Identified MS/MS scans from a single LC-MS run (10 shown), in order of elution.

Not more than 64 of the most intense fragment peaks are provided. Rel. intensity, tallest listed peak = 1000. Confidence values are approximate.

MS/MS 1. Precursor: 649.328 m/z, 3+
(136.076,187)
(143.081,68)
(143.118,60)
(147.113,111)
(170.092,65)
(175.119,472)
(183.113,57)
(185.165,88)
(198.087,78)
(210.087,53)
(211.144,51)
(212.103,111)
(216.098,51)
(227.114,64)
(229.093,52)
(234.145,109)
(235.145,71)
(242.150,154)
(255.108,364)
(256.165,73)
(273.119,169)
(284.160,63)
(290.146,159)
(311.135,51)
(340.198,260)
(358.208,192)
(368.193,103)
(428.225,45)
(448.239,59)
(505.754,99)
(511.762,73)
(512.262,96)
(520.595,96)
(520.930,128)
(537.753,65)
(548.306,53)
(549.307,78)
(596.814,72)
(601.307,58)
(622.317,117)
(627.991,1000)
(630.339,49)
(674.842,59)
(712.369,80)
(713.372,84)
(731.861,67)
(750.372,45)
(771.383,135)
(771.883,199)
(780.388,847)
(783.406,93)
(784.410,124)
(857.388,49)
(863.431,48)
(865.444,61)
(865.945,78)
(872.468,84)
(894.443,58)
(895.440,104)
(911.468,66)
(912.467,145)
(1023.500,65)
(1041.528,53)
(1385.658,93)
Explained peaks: 175.119 -> y_1 +R; 290.146 -> y_2 +D; 601.307 -> y_9^2; 674.842 -> y_10^2 +F; 731.861 -> y_11^2 +N; 780.388 -> y_12^2 +P; 865.444 -> y_14^2 +GI; 216.098 -> b_3 +GGT; 273.119 -> b_4 +G; 771.383 -> y_12-18^2; 771.883 -> y_12-17^2; 198.087 -> b_3-18; 255.108 -> b_4-18; 368.193 -> b_5-18; 865.945 -> y_14^2 isotope
Suggested sequence: GGTGIPNFHFVDRKEDR isolated at M+1 (90%)
Elemental formula: C85H129N27O26
Intensity explained: 36%
Neutral mass: 1944.962 Da (M+1 peak)

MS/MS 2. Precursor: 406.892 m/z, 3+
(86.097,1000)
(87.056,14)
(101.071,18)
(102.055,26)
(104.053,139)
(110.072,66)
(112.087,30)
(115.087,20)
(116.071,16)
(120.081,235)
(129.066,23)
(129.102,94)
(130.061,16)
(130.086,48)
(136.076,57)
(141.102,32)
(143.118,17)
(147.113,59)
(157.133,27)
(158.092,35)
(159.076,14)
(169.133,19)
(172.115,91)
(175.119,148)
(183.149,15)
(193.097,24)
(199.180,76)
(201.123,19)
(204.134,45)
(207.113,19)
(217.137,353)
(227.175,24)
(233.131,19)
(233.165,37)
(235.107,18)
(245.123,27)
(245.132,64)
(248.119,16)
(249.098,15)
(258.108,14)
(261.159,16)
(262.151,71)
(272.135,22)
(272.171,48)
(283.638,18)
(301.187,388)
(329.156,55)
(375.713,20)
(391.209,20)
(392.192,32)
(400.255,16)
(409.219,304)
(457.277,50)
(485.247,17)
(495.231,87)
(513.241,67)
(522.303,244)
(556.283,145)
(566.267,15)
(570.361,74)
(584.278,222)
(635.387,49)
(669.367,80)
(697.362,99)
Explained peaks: 175.119 -> y_1 +R; 262.151 -> y_2 +S; 409.219 -> y_3 +F; 522.303 -> y_4 +I; 635.387 -> y_5 +L; 272.135 -> b_2 +RD; 329.156 -> b_3 +G; 513.241 -> b_5 +PS; 584.278 -> b_6 +A; 697.362 -> b_7 +L; 158.092 -> y_1-17; 245.123 -> y_2-17; 391.209 -> y_3-18; 392.192 -> y_3-17; 495.231 -> b_5-18; 248.119 -> b_5-18^2; 566.267 -> b_6-18; 283.638 -> b_6-18^2; 485.247 -> a_5; 556.283 -> a_6; 669.367 -> a_7; 159.076 -> internal SA; 199.180 -> internal LI-28; 207.113 -> internal FS-28; 227.175 -> internal LI; 233.165 -> internal IF-28; 235.107 -> internal FS; 261.159 -> internal IF; 86.097 -> imm L/I; 112.087 -> imm R-17; 120.081 -> imm F
Suggested sequence: RDGPSALIFSR (99%)
Elemental formula: C53H87N17O16
Intensity explained: 62%
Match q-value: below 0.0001
Neutral mass: 1217.654 Da

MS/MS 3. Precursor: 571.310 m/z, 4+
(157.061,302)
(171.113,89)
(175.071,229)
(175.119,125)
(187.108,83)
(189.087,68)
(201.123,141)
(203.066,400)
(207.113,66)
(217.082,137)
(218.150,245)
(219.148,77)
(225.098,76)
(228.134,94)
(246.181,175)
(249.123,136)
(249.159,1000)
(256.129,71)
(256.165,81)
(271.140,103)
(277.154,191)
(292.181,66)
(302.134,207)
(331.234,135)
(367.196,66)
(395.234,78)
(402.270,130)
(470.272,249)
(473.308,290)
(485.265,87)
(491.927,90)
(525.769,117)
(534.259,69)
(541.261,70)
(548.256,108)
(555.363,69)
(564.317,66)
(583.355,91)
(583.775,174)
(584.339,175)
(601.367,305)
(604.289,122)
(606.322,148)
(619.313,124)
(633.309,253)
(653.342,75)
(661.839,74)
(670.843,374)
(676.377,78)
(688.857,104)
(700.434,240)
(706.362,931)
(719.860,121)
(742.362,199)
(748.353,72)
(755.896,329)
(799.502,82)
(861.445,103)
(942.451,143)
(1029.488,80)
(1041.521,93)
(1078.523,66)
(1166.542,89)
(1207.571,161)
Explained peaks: 218.150 -> y_2 +AK; 331.234 -> y_3 +L; 402.270 -> y_4 +A; 473.308 -> y_5 +A; 601.367 -> y_6 +Q; 700.434 -> y_7 +V; 799.502 -> y_8 +V; 277.154 -> b_2 +YI; 742.362 -> b_14^2; 201.123 -> y_2-17; 584.339 -> y_6-17; 249.159 -> a_2; 256.165 -> internal AAL; 271.140 -> internal QAA; 541.261 -> internal PGSGIE
Suggested sequence: YISENAHKPGSGIEVVQAALAK (90%)
Elemental formula: C101H164N28O32
Intensity explained: 32%
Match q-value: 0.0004
Neutral mass: 2281.211 Da

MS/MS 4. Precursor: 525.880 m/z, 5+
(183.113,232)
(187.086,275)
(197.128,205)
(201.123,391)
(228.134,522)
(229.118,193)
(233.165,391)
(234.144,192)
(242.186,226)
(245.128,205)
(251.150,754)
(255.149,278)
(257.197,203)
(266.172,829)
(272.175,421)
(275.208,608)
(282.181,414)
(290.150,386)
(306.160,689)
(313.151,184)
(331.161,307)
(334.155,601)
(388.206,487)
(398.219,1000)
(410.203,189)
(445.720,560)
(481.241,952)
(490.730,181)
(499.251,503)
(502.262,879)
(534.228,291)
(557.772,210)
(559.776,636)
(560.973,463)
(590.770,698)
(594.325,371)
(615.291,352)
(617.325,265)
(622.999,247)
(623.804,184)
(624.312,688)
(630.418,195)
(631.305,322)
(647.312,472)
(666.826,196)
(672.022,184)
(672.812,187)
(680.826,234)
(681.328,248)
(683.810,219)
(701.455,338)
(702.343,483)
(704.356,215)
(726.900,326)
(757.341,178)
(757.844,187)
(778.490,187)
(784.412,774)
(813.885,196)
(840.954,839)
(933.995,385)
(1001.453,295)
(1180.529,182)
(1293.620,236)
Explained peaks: 275.208 -> y_2 +KK; 630.418 -> y_5 +ELI; 701.455 -> y_6 +A; 726.900 -> y_12^2; 784.412 -> y_13^2 +D; 840.954 -> y_14^2 +L; 560.973 -> y_14^3; 933.995 -> y_15^2 +W; 622.999 -> y_15^3; 672.022 -> y_16^3 +F; 331.161 -> b_4; 499.251 -> b_6 +PA; 257.197 -> y_2-18; 313.151 -> b_4-18; 410.203 -> b_5-18; 481.241 -> b_6-18; 594.325 -> b_7-18; 282.181 -> internal PAI
Suggested sequence: ATGTPAIFWLDTNRQHDAELIKK (90%)
Elemental formula: C118H185N33O35
Intensity explained: 30%
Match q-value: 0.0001
Neutral mass: 2624.364 Da

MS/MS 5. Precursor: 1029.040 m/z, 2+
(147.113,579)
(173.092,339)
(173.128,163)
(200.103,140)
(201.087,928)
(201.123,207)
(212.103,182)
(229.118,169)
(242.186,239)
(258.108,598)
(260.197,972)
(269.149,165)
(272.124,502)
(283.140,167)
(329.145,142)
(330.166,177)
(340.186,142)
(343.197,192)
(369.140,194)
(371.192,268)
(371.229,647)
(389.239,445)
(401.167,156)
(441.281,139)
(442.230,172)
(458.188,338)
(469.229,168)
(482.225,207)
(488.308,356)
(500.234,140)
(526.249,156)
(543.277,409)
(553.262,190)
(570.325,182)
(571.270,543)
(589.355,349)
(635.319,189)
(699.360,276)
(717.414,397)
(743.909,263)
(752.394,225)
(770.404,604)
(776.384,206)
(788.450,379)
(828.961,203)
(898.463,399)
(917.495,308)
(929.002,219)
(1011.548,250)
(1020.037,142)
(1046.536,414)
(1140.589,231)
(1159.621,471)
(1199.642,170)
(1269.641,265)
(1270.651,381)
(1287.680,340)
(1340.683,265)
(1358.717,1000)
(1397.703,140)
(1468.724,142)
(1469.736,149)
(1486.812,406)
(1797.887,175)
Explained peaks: 147.113 -> y_1 +K; 260.197 -> y_2 +I; 389.239 -> y_3 +E; 488.308 -> y_4 +V; 589.355 -> y_5 +T; 717.414 -> y_7 +GA; 788.450 -> y_8 +A; 917.495 -> y_9 +E; 1046.536 -> y_10 +E; 1159.621 -> y_11 +L; 1287.680 -> y_12 +Q; 1358.717 -> y_13 +A; 1486.812 -> y_14 +K; 743.909 -> y_14^2; 828.961 -> y_16^2 +GL; 929.002 -> y_18^2 +AE; 201.087 -> b_2 +AE; 272.124 -> b_3 +A; 401.167 -> b_4 +E; 458.188 -> b_5 +G; 571.270 -> b_6 +L; 699.360 -> b_7 +K; 770.404 -> b_8 +A; 898.463 -> b_9 +Q; 1011.548 -> b_10 +L; 1140.589 -> b_11 +E; 1269.641 -> b_12 +E; 635.319 -> b_12^2; 1468.724 -> b_15 +AGA; 1797.887 -> b_18 +TVE; 242.186 -> y_2-18; 371.229 -> y_3-18; 1270.651 -> y_12-17; 553.262 -> b_6-18; 752.394 -> b_8-18; 776.384 -> b_16-18^2; 173.092 -> a_2; 543.277 -> a_6; 1020.037 -> prec-18^2; 173.128 -> internal TV-28; 200.103 -> internal AQ; 201.123 -> internal TV; 229.118 -> internal VE; 258.108 -> internal AEG; 329.145 -> internal EAGA; 330.166 -> internal TVE; 371.192 -> internal QLE; 441.281 -> internal LKAQ; 442.230 -> internal AQLE; 500.234 -> internal QLEE; 1469.736 -> b_15 isotope
Suggested sequence: AEAEGLKAQLEEAGATVEIK (99%)
Elemental formula: C88H149N23O33
Intensity explained: 88%
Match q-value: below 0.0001
Neutral mass: 2056.065 Da

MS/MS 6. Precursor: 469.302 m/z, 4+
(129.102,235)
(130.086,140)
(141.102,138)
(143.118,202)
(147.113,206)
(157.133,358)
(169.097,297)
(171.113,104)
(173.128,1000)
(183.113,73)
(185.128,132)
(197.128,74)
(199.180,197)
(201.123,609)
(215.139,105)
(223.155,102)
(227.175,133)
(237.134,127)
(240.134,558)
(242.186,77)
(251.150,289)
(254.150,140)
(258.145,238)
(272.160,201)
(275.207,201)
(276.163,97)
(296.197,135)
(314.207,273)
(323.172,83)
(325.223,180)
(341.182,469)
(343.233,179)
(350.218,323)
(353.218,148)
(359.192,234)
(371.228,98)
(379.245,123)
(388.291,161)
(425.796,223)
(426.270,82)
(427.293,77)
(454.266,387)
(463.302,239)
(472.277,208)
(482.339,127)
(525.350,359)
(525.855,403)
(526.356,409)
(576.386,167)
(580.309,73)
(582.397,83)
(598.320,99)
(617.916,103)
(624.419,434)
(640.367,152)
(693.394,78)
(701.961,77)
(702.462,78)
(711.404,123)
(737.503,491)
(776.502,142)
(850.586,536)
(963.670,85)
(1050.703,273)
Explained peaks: 147.113 -> y_1 +K; 275.207 -> y_2 +K; 388.291 -> y_3 +L; 525.350 -> y_4 +H; 624.419 -> y_5 +V; 737.503 -> y_6 +L; 850.586 -> y_7 +L; 425.796 -> y_7^2; 963.670 -> y_8 +I; 482.339 -> y_8^2; 1050.703 -> y_9 +S; 525.855 -> y_9^2; 582.397 -> y_10^2 +I; 617.916 -> y_11^2 +A; 701.961 -> y_13^2 +PA; 201.123 -> b_2 +IS; 258.145 -> b_3 +G; 371.228 -> b_4 +I; 472.277 -> b_5 +T; 640.367 -> b_7 +PA; 711.404 -> b_8 +A; 129.102 -> y_1-18; 130.086 -> y_1-17; 183.113 -> b_2-18; 240.134 -> b_3-18; 353.218 -> b_4-18; 454.266 -> b_5-18; 693.394 -> b_8-18; 173.128 -> a_2; 343.233 -> a_4; 141.102 -> internal PA-28; 143.118 -> internal GI-28; 157.133 -> internal AI-28; 169.097 -> internal PA; 171.113 -> internal GI; 185.128 -> internal AI; 197.128 -> internal IT-18; 199.180 -> internal IL-28; 215.139 -> internal IT; 223.155 -> internal HL-28; 227.175 -> internal IL; 237.134 -> internal VH; 242.186 -> internal LK; 251.150 -> internal HL; 254.150 -> internal GIT-18; 272.160 -> internal GIT; 296.197 -> internal ISI-18; 314.207 -> internal ISI; 341.182 -> internal TPAA; 350.218 -> internal LVH; 359.192 -> internal SGIT; 379.245 -> internal HLK; 427.293 -> internal ISIL; 463.302 -> internal LLVH; 526.356 -> y_9^2 isotope; 702.462 -> y_13^2 isotope
Suggested sequence: ISGITPAAISILLVHLKK (99%)
Elemental formula: C88H156N22O22
Intensity explained: 93%
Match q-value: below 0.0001
Neutral mass: 1873.179 Da

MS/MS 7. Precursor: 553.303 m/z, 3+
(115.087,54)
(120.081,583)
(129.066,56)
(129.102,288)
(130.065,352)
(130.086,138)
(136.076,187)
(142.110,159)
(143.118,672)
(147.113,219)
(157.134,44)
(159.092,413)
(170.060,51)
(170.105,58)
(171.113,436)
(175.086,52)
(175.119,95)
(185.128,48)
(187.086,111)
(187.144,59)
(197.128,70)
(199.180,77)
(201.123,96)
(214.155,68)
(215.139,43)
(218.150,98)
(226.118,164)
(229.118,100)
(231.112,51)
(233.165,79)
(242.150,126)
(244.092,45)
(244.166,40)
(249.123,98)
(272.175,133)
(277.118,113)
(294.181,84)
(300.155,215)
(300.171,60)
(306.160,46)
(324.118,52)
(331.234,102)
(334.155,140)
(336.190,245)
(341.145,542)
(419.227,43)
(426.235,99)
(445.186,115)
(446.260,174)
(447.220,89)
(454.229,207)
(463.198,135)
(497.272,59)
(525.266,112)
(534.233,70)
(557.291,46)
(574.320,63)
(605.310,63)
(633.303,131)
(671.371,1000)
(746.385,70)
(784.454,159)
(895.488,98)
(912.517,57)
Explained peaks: 147.113 -> y_1 +K; 218.150 -> y_2 +A; 331.234 -> y_3 +L; 446.260 -> y_4 +D; 574.320 -> y_5 +Q; 671.371 -> y_6 +P; 336.190 -> y_6^2; 784.454 -> y_7 +L; 912.517 -> y_8 +Q; 171.113 -> b_2 +AV; 300.155 -> b_3 +E; 447.220 -> b_4 +F; 633.303 -> b_5 +W; 746.385 -> b_6 +I; 129.102 -> y_1-18; 130.086 -> y_1-17; 201.123 -> y_2-17; 557.291 -> y_5-17; 895.488 -> y_8-17; 143.118 -> a_2; 419.227 -> a_4; 605.310 -> a_5; 157.134 -> internal LA-28; 185.128 -> internal LA; 214.155 -> internal IQ-28; 226.118 -> internal PQ; 229.118 -> internal VE; 242.150 -> internal IQ; 244.092 -> internal QD; 249.123 -> internal EF-28; 272.175 -> internal WI-28; 277.118 -> internal EF; 300.171 -> internal WI; 306.160 -> internal FW-28; 334.155 -> internal FW; 341.145 -> internal PQD; 445.186 -> internal EFW-18; 454.229 -> internal LPQD; 463.198 -> internal EFW; 525.266 -> internal PQDLA; 120.081 -> imm F; 159.092 -> imm W
Suggested sequence: AVEFWIQLPQDLAK (99%)
Elemental formula: C79H120N18O21
Intensity explained: 80%
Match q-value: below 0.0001
Neutral mass: 1656.887 Da

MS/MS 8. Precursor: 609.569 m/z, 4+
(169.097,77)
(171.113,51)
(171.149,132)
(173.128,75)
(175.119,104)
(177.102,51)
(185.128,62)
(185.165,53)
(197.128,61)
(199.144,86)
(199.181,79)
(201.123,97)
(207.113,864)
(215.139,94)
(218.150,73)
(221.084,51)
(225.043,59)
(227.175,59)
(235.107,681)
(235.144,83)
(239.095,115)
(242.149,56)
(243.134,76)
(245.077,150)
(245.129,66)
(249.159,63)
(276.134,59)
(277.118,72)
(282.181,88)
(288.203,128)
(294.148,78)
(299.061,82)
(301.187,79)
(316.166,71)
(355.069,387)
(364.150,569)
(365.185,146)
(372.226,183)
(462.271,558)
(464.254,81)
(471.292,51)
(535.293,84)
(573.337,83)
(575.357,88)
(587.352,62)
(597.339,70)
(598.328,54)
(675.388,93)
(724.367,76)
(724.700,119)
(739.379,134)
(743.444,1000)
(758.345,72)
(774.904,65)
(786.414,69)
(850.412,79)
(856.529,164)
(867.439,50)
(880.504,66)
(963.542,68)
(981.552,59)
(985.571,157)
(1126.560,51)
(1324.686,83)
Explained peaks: 294.148 -> y_2 +M[Oxidation]K; 365.185 -> y_3 +A; 464.254 -> y_4 +V; 535.293 -> y_5 +A; 739.379 -> y_7 +GF; 867.439 -> y_8 +Q; 199.144 -> b_2 +VV; 880.504 -> b_9; 981.552 -> b_10 +T; 598.328 -> b_12^2 +VD; 1324.686 -> b_13 +E; 277.118 -> y_2-17; 301.187 -> y_3-64; 471.292 -> y_5-64; 850.412 -> y_8-17; 963.542 -> b_10-18; 171.149 -> a_2
Suggested sequence: VVGLHGIGFTVDEMIQGFAVAM[Oxidation]K (90%)
Elemental formula: C110H175N27O31S2
Intensity explained: 16%
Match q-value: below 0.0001
Neutral mass: 2434.247 Da
Likely also present: SFELPALPFAK [z=2] - 218.150 -> y_2; 235.107 -> b_2; 364.150 -> b_3; 462.271 -> y_4; 575.357 -> y_5; 743.444 -> y_7; 856.529 -> y_8; 985.571 -> y_9

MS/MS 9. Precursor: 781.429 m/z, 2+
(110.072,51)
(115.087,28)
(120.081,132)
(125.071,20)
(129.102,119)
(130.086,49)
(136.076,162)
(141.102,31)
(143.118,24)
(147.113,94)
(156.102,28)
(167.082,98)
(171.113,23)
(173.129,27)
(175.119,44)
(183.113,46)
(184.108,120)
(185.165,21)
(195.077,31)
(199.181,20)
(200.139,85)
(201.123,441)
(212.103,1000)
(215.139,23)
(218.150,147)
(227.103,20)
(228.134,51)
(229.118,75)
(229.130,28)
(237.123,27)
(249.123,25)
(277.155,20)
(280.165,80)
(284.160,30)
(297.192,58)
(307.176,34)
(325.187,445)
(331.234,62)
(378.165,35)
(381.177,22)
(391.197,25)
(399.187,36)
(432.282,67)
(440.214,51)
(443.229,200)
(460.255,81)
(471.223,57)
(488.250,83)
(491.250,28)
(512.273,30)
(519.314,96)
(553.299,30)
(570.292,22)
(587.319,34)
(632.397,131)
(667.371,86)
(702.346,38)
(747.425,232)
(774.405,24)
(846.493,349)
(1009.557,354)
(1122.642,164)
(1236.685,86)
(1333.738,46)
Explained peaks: 147.113 -> y_1 +K; 218.150 -> y_2 +A; 331.234 -> y_3 +I; 432.282 -> y_4 +T; 519.314 -> y_5 +S; 632.397 -> y_6 +L; 747.425 -> y_7 +D; 846.493 -> y_8 +V; 1009.557 -> y_9 +Y; 1122.642 -> y_10 +L; 1236.685 -> y_11 +N; 1333.738 -> y_12 +P; 667.371 -> y_12^2; 229.118 -> b_2 +DI; 440.214 -> b_4 +PN; 553.299 -> b_5 +L; 129.102 -> y_1-18; 130.086 -> y_1-17; 200.139 -> y_2-18; 201.123 -> a_2; 184.108 -> internal PN-28; 212.103 -> internal PN; 215.139 -> internal TI; 228.134 -> internal NL; 277.155 -> internal LY; 325.187 -> internal IPN; 378.165 -> internal YVD; 391.197 -> internal NLY; 488.250 -> internal PNLY; 491.250 -> internal LYVD; 587.319 -> internal PNLYV; 702.346 -> internal PNLYVD; 136.076 -> imm Y
Suggested sequence: DIPNLYVDLSTIAK (99%)
Elemental formula: C71H116N16O23
Intensity explained: 78%
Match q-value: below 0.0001
Neutral mass: 1560.843 Da

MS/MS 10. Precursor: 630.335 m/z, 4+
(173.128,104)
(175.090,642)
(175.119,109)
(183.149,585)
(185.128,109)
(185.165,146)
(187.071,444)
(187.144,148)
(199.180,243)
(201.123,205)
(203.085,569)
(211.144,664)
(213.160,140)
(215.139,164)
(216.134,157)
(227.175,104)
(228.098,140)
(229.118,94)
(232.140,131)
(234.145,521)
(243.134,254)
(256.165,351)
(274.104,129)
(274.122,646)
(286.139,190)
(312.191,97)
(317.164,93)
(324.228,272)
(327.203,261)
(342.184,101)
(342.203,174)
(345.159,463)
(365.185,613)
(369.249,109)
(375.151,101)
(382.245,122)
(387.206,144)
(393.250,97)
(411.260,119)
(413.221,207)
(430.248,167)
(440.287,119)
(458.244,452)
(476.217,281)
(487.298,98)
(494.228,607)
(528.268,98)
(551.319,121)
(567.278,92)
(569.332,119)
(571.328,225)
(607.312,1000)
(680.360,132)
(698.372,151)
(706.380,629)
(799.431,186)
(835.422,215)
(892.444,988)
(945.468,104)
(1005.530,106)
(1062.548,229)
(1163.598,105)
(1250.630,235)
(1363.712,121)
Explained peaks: 234.145 -> y_2 +SK; 365.185 -> y_3 +M; 494.228 -> y_4 +E; 607.312 -> y_5 +L; 706.380 -> y_6 +V; 835.422 -> y_7 +E; 892.444 -> y_8 +G; 1005.530 -> y_9 +L; 1062.548 -> y_10 +G; 1163.598 -> y_11 +T; 1250.630 -> y_12 +S; 1363.712 -> y_13 +L; 203.085 -> b_2 +AM; 274.122 -> b_3 +A; 345.159 -> b_4 +A; 458.244 -> b_5 +L; 571.328 -> b_6 +L; 945.468 -> b_10; 216.134 -> y_2-18; 476.217 -> y_4-18; 175.090 -> a_2; 317.164 -> a_4; 430.248 -> a_5; 173.128 -> internal LS-28; 183.149 -> internal PL-28; 185.128 -> internal AL; 185.165 -> internal VL-28; 187.071 -> internal GE; 199.180 -> internal LL-28; 201.123 -> internal LS; 211.144 -> internal PL; 213.160 -> internal VL; 215.139 -> internal LE-28; 227.175 -> internal LL; 229.118 -> internal EV; 243.134 -> internal LE; 256.165 -> internal AAL; 274.104 -> internal SGE; 286.139 -> internal GEV; 312.191 -> internal TPL; 324.228 -> internal PLL; 342.203 -> internal EVL; 369.249 -> internal AALL; 375.151 -> internal SGET; 387.206 -> internal MAAL; 411.260 -> internal PLLS; 569.332 -> internal PLLSTG
Suggested sequence: AMAALLSGETPLLSTGLGEVLEMSK (99%)
Elemental formula: C109H188N26O37S2
Intensity explained: 86%
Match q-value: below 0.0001
Neutral mass: 2517.311 Da

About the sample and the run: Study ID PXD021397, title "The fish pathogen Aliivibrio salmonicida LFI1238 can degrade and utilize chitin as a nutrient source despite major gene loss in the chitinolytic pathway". Organism of origin: Aliivibrio salmonicida LFI1238. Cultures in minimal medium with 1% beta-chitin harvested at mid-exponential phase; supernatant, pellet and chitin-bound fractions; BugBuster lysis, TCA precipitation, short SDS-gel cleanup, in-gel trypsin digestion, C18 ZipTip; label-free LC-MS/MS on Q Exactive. Experimental condition: strain: LFI1238; medium: minimal medium with 1% beta-chitin as sole carbon source; time: mid-exponential phase. Digestion: trypsin. For these measurements the instrument was Q Exactive and fragmentation was done by HCD.